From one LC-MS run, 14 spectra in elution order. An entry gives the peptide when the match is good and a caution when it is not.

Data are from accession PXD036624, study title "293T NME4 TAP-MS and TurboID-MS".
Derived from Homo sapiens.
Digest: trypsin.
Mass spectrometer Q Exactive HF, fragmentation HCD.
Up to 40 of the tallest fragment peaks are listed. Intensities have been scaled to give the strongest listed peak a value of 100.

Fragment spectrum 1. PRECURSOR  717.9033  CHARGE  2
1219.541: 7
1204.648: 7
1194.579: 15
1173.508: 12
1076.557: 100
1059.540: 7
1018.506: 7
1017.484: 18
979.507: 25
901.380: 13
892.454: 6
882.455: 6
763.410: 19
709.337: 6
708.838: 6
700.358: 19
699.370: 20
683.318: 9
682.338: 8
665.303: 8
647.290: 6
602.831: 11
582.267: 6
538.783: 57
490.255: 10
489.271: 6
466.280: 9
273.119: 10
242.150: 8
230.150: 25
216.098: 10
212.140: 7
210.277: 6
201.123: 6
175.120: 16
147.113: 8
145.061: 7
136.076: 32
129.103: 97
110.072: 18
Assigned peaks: 175.120 y(1)+ +R, 682.338 y(5)+, 882.455 y(7)+ +SL, 979.507 y(8)+ +P, 490.255 y(8)++, 1076.557 y(9)+ +P, 538.783 y(9)++, 1204.648 y(10)+ +K, 602.831 y(10)++, 230.150 b(2)+ +TK, 665.303 y(5)-NH3+, 1059.540 y(9)-NH3+, 212.140 b(2)-H2O+, 201.123 internal-SL, 136.076 immonium Y
Proposed sequence: TKKPPSLMYNVR picked at isotope +1 (0.99)
Mods: none

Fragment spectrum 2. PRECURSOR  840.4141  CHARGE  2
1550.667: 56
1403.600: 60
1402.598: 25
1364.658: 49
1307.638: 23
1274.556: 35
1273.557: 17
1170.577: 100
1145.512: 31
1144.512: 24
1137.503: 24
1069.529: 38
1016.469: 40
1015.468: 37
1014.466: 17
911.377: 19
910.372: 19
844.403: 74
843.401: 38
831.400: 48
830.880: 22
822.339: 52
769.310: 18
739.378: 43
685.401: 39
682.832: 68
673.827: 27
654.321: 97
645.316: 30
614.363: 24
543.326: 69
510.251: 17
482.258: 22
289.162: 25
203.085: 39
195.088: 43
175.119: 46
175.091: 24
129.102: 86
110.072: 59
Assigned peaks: 175.119 y(1)+ +R, 543.326 y(5)+, 614.363 y(6)+ +A, 685.401 y(7)+ +A, 1069.529 y(11)+, 1170.577 y(12)+ +T, 1307.638 y(13)+ +H, 654.321 y(13)++, 1364.658 y(14)+ +G, 682.832 y(14)++, 739.378 y(15)++ +I, 203.085 b(2)+ +AM, 510.251 b(5)+ +IGH, 1137.503 b(12)+, 645.316 y(13)-H2O++, 673.827 y(14)-H2O++, 1273.557 b(14)-H2O+, 175.091 a(2)+, 482.258 a(5)+, 195.088 internal-GH, 110.072 immonium H
Proposed sequence: AMIGHTD[-18.0106]SAEAAPGTIR (0.35); AMIGHTDS[-18.0106]AEAAPGTIR (0.35); AMIGHTDSAE[-18.0106]AAPGTIR (0.20)
Too few site-determining ions to place the modification firmly.

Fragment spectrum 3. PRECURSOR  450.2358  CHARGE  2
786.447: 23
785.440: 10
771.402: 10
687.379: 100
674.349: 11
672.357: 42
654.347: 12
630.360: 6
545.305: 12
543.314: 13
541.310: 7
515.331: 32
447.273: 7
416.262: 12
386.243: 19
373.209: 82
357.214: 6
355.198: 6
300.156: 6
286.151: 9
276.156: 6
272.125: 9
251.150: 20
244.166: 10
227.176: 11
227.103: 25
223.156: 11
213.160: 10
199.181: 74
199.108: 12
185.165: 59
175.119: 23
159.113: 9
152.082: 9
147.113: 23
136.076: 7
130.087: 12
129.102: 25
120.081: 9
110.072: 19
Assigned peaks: 147.113 y(1)+ +K, 276.156 y(2)+ +E, 630.360 y(5)+ +PRT, 687.379 y(6)+ +G, 129.102 y(1)-H2O+, 130.087 y(1)-NH3+
Proposed sequence: DPGPRTEK (0.35); [+42.0106]-HLESFPK (0.05)
The evidence is split between these peptides.

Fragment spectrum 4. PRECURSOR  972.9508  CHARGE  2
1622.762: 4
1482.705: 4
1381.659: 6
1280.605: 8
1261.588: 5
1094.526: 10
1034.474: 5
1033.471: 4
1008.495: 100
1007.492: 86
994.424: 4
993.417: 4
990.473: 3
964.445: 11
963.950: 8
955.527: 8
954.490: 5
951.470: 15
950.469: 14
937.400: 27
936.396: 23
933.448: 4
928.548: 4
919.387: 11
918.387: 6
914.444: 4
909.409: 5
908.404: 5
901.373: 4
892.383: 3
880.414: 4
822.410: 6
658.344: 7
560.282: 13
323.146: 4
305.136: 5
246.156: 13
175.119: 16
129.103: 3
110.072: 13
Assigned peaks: 175.119 y(1)+ +R, 246.156 y(2)+ +A, 560.282 y(6)+, 822.410 y(8)+ +YV, 950.469 y(9)+ +Q, 1007.492 y(10)+ +G, 1094.526 y(11)+ +S, 1280.605 y(12)+ +W, 1381.659 y(13)+ +T, 1482.705 y(14)+ +T, 1622.762 y(16)+ +S[-18.0106]A, 880.414 y(17)++ +H, 323.146 b(3)+ +NAH, 933.448 y(9)-NH3+, 990.473 y(10)-NH3+, 305.136 b(3)-H2O+, 963.950 parent-H2O++, 964.445 parent-NH3++, 110.072 immonium H, 951.470 y(9)+ isotope, 1008.495 y(10)+ isotope
Proposed sequence: NAHS[-18.0106]ATTWSGQYVGGAEAR (0.80); NAHSAT[-18.0106]TWSGQYVGGAEAR (0.05)
Too few site-determining ions to place the modification firmly.

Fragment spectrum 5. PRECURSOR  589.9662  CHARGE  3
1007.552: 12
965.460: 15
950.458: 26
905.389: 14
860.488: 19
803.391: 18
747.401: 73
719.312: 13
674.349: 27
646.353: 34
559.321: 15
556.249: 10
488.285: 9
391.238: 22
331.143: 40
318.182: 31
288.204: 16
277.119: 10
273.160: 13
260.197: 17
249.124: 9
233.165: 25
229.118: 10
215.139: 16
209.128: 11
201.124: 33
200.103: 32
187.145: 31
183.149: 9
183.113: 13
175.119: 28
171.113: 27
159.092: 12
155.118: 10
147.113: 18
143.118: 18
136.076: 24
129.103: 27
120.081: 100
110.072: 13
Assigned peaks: 175.119 y(1)+ +R, 556.249 y(4)+ +HED, 719.312 y(5)+ +Y, 905.389 y(6)+ +W, 209.128 b(2)-NH3+, 110.072 immonium H, 136.076 immonium Y, 159.092 immonium W
Proposed sequence: [+26.0157]-AKAPIQDIWYHEDR (0.35)

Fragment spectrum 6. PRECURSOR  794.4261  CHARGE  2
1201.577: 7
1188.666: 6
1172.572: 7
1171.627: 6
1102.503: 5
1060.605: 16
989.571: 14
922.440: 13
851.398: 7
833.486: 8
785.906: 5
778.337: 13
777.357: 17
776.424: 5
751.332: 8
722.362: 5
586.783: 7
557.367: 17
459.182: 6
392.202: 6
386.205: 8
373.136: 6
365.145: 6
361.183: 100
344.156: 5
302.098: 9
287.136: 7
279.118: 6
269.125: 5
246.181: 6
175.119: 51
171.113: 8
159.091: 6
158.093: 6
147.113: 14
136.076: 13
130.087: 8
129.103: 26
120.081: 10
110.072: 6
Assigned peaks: 147.113 y(1)+ +K, 246.181 y(2)+ +V, 557.367 y(5)+ +PTI, 833.486 y(7)+ +FE, 989.571 y(9)+ +GV, 1060.605 y(10)+ +A, 1188.666 y(11)+ +Q, 129.103 y(1)-H2O+, 130.087 y(1)-NH3+, 785.906 parent-NH3++, 120.081 immonium F
Proposed sequence: [+42.0106]-DNKQAGVFEPTIVK (0.85)
Mods: acetylation on the N-terminus | Mass error: +4.5 ppm

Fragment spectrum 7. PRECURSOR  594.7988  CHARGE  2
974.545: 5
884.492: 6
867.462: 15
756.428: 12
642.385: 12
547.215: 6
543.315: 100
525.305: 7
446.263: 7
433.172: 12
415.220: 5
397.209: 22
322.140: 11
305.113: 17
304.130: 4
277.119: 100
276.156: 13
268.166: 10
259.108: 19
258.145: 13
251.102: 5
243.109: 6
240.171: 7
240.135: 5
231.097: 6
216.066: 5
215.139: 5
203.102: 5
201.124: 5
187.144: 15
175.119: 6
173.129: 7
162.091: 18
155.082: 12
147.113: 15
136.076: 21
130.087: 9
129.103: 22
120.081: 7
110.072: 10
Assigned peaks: 147.113 y(1)+ +K, 276.156 y(2)+ +E, 446.263 y(4)+ +GI, 543.315 y(5)+ +P, 642.385 y(6)+ +V, 756.428 y(7)+ +N, 884.492 y(8)+ +Q, 305.113 b(2)+ +[+26.0157]-DY, 433.172 b(3)+ +Q, 547.215 b(4)+ +N, 129.103 y(1)-H2O+, 130.087 y(1)-NH3+, 258.145 y(2)-H2O+, 525.305 y(5)-H2O+, 867.462 y(8)-NH3+, 277.119 a(2)+, 155.082 internal-PG, 243.109 internal-QN, 268.166 internal-PGI, 397.209 internal-PGIE, 136.076 immonium Y
Proposed sequence: [+26.0157]-DYQNVPGIEK (0.85)
Mods: an acetaldehyde adduct on the N-terminus | Mass error: +0.7 ppm

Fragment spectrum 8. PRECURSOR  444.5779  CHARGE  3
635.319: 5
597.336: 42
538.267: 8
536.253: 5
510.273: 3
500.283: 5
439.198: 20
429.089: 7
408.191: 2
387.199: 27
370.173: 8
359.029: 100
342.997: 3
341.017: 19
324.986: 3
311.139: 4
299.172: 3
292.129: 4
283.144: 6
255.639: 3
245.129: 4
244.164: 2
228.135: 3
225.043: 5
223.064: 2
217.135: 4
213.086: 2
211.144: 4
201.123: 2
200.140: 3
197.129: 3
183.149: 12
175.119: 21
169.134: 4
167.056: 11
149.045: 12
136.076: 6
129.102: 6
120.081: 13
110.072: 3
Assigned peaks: 175.119 y(1)+ +R, 387.199 y(3)+ +PD, 500.283 y(4)+ +L, 597.336 y(5)+ +P, 299.172 y(5)++, 311.139 b(2)+ +FY, 439.198 b(3)+ +Q, 538.267 b(4)+ +V, 635.319 b(5)+ +P, 370.173 y(3)-NH3+, 283.144 a(2)+, 510.273 a(4)+, 169.134 internal-VP-CO, 183.149 internal-PL-CO, 197.129 internal-VP, 200.140 internal-QV-CO, 211.144 internal-PL, 213.086 internal-PD, 228.135 internal-QV, 292.129 internal-YQ, 120.081 immonium F, 136.076 immonium Y
Proposed sequence: FYQVPVPLPDR picked at isotope +1 (0.99)
Mods: none

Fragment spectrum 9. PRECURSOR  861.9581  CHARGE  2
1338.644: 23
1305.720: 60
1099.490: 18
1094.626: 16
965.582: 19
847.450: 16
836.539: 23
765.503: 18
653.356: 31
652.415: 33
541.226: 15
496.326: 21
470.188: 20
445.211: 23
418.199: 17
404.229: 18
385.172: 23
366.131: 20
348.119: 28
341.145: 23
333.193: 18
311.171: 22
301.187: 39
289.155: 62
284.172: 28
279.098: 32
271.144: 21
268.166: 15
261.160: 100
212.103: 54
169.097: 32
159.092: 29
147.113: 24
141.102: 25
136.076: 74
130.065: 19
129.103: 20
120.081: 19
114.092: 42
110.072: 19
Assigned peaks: 147.113 y(1)+ +K, 284.172 y(2)+ +H, 496.326 y(4)+ +VL, 652.415 y(6)+ +GV, 765.503 y(7)+ +L, 836.539 y(8)+ +A, 965.582 y(9)+ +E, 1094.626 y(10)+ +E, 1305.720 y(12)+ +PN, 289.155 b(2)+ +[+42.0106]-VF, 418.199 b(3)+ +E, 129.103 y(1)-H2O+, 271.144 b(2)-H2O+, 114.092 a(1)+, 261.160 a(2)+, 212.103 internal-PN, 341.145 internal-EPN, 470.188 internal-EPNE, 541.226 internal-PNEEA, 110.072 immonium H, 120.081 immonium F
Proposed sequence: [+42.0106]-VFEPNEEALGVVLHK (0.80)

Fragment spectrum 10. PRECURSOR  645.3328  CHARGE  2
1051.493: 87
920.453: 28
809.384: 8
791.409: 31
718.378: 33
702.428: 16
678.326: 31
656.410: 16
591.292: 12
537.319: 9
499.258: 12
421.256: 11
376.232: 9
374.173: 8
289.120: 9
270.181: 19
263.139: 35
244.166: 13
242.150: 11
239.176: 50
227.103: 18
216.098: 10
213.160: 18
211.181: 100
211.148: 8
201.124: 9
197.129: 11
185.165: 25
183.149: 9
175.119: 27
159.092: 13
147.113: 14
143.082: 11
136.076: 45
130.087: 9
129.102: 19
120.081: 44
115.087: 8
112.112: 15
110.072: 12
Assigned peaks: 175.119 y(1)+ +R, 591.292 y(5)+, 678.326 y(6)+ +S, 791.409 y(7)+ +L, 920.453 y(8)+ +E, 1051.493 y(9)+ +M, 239.176 b(2)+ +[+26.0157]-LV, 499.258 b(4)+ +ME, 112.112 a(1)+, 211.181 a(2)+, 201.124 internal-LS, 374.173 internal-MEL
Proposed sequence: [+26.0157]-LVMELSGEMVR (0.80)

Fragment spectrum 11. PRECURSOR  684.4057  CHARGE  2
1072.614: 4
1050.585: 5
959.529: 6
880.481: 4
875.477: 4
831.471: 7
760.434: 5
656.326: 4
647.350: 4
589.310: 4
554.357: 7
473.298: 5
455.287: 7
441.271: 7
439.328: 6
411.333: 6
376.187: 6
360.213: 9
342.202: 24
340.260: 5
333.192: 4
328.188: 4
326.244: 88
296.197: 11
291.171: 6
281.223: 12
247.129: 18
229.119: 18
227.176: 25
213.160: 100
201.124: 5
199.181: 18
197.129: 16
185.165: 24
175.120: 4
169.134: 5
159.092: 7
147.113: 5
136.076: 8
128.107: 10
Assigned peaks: 175.120 y(1)+ +R, 647.350 y(6)+, 760.434 y(7)+ +L, 831.471 y(8)+ +A, 959.529 y(9)+ +Q, 1072.614 y(10)+ +L, 197.129 b(2)+ +[+26.0157]-VA, 296.197 b(3)+ +V, 169.134 a(2)+
Proposed sequence: [+26.0157]-VAVLQALASTVNR (0.40)

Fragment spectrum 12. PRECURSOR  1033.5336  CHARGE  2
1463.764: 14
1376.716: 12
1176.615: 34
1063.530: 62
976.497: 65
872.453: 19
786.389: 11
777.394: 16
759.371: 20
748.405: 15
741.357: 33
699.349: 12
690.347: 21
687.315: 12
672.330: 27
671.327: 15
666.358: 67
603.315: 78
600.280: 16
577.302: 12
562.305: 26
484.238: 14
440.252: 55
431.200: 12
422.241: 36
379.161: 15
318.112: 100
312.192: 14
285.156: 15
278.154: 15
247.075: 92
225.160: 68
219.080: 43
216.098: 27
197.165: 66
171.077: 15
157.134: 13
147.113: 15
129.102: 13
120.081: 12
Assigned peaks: 147.113 y(1)+ +K, 278.154 y(2)+ +M, 562.305 y(5)+ +NAV, 748.405 y(7)+ +SV, 976.497 y(9)+ +PM, 1063.530 y(10)+ +S, 1176.615 y(11)+ +L, 1463.764 y(14)+ +SSL, 225.160 b(2)+ +[+26.0157]-VV, 312.192 b(3)+ +S, 440.252 b(4)+ +Q, 603.315 b(5)+ +Y, 690.347 b(6)+ +S, 129.102 y(1)-H2O+, 422.241 b(4)-H2O+, 672.330 b(6)-H2O+, 759.371 b(7)-H2O+, 872.453 b(8)-H2O+, 197.165 a(2)+, 216.098 internal-SQ, 219.080 internal-MS, 285.156 internal-VNA, 379.161 internal-SQY, 600.280 internal-PMSVNA
Proposed sequence: [+26.0157]-VVSQYSSLLSPMSVNAVMK (0.90)
Mods: an acetaldehyde adduct on the N-terminus | Mass error: -3.0 ppm

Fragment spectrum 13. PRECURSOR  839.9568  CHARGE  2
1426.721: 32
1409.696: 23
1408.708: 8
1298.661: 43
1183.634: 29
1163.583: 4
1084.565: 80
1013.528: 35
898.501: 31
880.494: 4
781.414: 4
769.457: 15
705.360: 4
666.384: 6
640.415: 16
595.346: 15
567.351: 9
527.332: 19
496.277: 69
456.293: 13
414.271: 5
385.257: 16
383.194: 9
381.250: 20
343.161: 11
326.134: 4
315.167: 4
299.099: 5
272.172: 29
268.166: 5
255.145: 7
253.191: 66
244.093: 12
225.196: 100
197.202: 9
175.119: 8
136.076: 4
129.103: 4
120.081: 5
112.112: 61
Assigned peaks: 175.119 y(1)+ +R, 272.172 y(2)+ +P, 385.257 y(3)+ +L, 456.293 y(4)+ +A, 527.332 y(5)+ +A, 640.415 y(6)+ +I, 769.457 y(7)+ +E, 898.501 y(8)+ +E, 1013.528 y(9)+ +D, 1084.565 y(10)+ +A, 1183.634 y(11)+ +V, 1298.661 y(12)+ +D, 1426.721 y(13)+ +Q, 253.191 b(2)+ +[+26.0157]-IL, 381.250 b(3)+ +Q, 496.277 b(4)+ +D, 595.346 b(5)+ +V, 666.384 b(6)+ +A, 781.414 b(7)+ +D, 255.145 y(2)-NH3+, 880.494 y(8)-H2O+, 1408.708 y(13)-H2O+, 1409.696 y(13)-NH3+, 112.112 a(1)+, 225.196 a(2)+, 567.351 a(5)+, 244.093 internal-QD, 343.161 internal-QDV
Proposed sequence: [+26.0157]-ILQDVADEEIAALPR (0.80)

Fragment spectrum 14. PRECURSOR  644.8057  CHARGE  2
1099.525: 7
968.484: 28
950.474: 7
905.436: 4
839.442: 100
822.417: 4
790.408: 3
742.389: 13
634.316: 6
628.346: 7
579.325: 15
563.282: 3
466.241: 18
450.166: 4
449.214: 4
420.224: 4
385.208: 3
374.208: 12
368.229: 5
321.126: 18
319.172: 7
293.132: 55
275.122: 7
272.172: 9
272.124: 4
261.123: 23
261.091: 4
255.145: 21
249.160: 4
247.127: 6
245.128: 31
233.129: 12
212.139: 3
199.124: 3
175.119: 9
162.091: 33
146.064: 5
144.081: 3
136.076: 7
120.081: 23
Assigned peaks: 175.119 y(1)+ +R, 319.172 y(3)+ +GS, 466.241 y(4)+ +F, 579.325 y(5)+ +I, 742.389 y(6)+ +Y, 839.442 y(7)+ +P, 420.224 y(7)++, 968.484 y(8)+ +E, 1099.525 y(9)+ +M, 321.126 b(2)+ +[+42.0106]-FM, 450.166 b(3)+ +E, 449.214 y(4)-NH3+, 822.417 y(7)-NH3+, 950.474 y(8)-H2O+, 162.091 a(1)+, 293.132 a(2)+, 233.129 internal-PY-CO, 261.091 internal-ME, 261.123 internal-PY, 374.208 internal-PYI, 120.081 immonium F, 136.076 immonium Y
Proposed sequence: [+42.0106]-FMEPYIFGSR (0.85)
Mods: acetylation on the N-terminus | Mass error: +0.8 ppm